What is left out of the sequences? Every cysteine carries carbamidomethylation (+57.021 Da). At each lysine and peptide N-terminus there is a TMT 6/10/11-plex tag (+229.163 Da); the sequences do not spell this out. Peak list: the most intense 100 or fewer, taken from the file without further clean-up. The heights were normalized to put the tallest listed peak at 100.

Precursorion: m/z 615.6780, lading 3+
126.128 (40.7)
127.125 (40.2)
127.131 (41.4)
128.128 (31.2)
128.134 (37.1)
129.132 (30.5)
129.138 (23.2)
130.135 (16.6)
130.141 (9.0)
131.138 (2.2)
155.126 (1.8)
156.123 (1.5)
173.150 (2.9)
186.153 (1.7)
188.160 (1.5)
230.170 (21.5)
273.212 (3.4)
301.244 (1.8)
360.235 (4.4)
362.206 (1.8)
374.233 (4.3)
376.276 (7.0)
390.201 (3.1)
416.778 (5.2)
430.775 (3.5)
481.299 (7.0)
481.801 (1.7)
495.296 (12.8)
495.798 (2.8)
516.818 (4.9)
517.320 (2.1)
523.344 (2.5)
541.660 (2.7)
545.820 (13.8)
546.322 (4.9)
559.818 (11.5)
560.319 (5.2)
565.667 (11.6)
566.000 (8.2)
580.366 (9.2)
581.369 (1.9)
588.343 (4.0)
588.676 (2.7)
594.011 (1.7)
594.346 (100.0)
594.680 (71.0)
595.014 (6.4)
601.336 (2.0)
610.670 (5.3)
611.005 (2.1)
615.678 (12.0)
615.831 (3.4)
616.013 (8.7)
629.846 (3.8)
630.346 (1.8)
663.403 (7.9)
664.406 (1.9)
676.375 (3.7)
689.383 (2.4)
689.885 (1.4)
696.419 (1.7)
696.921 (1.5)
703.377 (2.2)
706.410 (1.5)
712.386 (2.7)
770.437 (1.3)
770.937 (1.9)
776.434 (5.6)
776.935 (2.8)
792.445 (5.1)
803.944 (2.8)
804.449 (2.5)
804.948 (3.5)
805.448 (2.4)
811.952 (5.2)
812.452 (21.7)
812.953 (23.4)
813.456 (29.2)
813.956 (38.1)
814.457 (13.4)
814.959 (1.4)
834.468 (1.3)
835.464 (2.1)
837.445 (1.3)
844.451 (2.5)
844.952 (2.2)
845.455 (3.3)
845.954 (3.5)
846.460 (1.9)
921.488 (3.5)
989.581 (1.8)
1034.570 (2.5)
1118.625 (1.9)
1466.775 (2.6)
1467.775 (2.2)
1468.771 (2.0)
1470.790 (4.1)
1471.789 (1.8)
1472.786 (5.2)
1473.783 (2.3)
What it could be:
- CKLEEM(+15.99)GFK | 0.90
Mods: oxidation on M6
Formula: C73[13C]12H140N15[15N]3O22S2
Mass error: -1.2 ppm
Matched intensity: 65%
Backbone bonds with an ion: 8 of 8
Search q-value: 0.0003
Precursor neutral mass: 1844.012 Da
Order taken from the database: none
Fragment annotation: parent-CH4SO 3+ (594.346) | parent-CH4SO 3+ isotope (594.680) | reporter (127.131) | reporter (126.128) | reporter (127.125) | reporter (128.134) | reporter (128.128) | reporter (129.132) | reporter (129.138) | cleaved tag (230.170) | reporter (130.135) | b_4 2+ (495.296) | parent 3+ (615.678) | b_5 2+ (559.818) | y_3 (580.366) | reporter (130.141) | parent 3+ isotope (616.013) | y_4-CH4SO (663.403) | y_1 (376.276) | parent-CH4SO 3+ 2nd isotope (595.014) | b_5 2+ isotope (560.319) | y_5-CH4SO (792.445) | b_2 2+ (374.233) | y_6-CH4SO (921.488) | b_3 2+ (430.775) | b_1 (390.201) | b_4 2+ isotope (495.798) | y_7-CH4SO (1034.570) | y_2 (523.344) | reporter (131.138) | y_3 isotope (581.369) | b_5 (1118.625) | y_4-CH4SO isotope (664.406) | b_4 (989.581) | a_1 (362.206)

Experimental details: Sample: Rattus norvegicus. The proteins were cleaved with trypsin. Fragmentation by HCD; spectra measured on Q Exactive.